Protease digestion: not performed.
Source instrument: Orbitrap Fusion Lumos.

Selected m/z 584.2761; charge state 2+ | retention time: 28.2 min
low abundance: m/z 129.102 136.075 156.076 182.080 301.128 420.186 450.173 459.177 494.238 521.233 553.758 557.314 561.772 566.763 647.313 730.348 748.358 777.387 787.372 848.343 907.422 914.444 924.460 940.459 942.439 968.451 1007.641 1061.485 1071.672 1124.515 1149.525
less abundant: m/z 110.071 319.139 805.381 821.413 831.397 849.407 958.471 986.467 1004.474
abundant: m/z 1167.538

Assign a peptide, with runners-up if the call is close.
YPRTETTHY
Posterior probability: 99%

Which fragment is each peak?
precursor+ at 1167.538, b7+ at 849.407, imm. H at 110.071, y8+ at 1004.474, b8+ at 986.467, a8+ at 958.471, b7-H2O+ at 831.397, y2+ at 319.139, a7+ at 821.413, b8-H2O+ at 968.451, imm. Y at 136.075, b6+ at 748.358, b5+ at 647.313, y1+ at 182.080, y7+ at 907.422, y2-H2O+ at 301.128, y4+ at 521.233, y3+ at 420.186, b6-H2O+ at 730.348

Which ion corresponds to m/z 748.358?
At m/z 748.358: b6+, corresponding to the first 6 residues (YPRTET), charge 1+.

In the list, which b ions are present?
b5, b6, b7 and b8.

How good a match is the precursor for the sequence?
The calculated m/z comes out at 584.2751, for an error of +1.7 ppm.